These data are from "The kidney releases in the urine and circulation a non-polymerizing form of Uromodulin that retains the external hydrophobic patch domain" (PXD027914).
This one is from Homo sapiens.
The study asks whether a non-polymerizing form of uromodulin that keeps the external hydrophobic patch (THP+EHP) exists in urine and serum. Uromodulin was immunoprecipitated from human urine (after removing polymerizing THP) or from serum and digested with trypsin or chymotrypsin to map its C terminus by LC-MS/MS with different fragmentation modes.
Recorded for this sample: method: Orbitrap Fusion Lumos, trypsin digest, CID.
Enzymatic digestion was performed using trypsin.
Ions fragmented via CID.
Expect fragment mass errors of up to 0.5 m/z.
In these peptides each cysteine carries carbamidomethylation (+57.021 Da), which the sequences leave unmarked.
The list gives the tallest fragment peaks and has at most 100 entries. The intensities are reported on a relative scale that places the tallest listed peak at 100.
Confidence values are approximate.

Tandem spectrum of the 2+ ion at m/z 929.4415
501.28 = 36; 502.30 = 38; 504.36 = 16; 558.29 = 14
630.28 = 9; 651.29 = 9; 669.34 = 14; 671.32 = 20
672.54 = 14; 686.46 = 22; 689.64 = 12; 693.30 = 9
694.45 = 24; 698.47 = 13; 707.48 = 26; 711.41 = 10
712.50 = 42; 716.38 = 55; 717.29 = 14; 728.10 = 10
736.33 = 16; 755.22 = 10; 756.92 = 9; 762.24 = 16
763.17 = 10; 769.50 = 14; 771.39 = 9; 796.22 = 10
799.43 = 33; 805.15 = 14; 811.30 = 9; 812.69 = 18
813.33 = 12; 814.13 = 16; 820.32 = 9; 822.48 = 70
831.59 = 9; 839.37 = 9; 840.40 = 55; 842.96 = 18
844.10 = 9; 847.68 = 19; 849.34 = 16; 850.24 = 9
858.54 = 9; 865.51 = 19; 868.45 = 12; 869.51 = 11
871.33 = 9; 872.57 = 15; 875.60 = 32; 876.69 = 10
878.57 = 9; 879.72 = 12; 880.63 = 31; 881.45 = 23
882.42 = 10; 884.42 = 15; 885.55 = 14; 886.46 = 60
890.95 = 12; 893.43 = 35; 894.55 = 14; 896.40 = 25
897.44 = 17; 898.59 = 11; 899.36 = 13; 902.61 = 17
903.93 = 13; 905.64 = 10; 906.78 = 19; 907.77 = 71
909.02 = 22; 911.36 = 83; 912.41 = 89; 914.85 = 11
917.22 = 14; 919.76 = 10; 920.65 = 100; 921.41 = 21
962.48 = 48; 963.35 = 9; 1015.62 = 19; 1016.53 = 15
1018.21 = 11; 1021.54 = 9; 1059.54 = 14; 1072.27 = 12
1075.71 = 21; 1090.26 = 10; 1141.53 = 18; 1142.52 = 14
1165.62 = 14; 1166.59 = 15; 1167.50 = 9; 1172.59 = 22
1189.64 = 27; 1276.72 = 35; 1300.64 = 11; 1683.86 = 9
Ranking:
- VDTEHSNIYLQNGPDR - 99%
Mods: none; Formula: C78H120N24O29; Monoisotopic mass: 1856.8653 Da; Precursor mass error: +1.7 ppm; Bonds covered: 10 of 15; Organism: Homo sapiens; Observed mass: 1856.868 Da; Specificity: one end was not made by the enzyme
Annotation: y5 = 558.29, b6-18 = 651.29, b6 = 669.34, y6 = 686.46, y12^2+ = 707.48, y7 = 799.43, y14^2+ = 822.48, b8 = 896.40, b8 13C = 897.44, prec-18^2+ = 920.65, y8 = 962.48, y8 13C = 963.35, b9 = 1059.54, y9 = 1075.71, b10 = 1172.59, y10 = 1189.64, y11 = 1276.72, b11 = 1300.64, b15 = 1683.86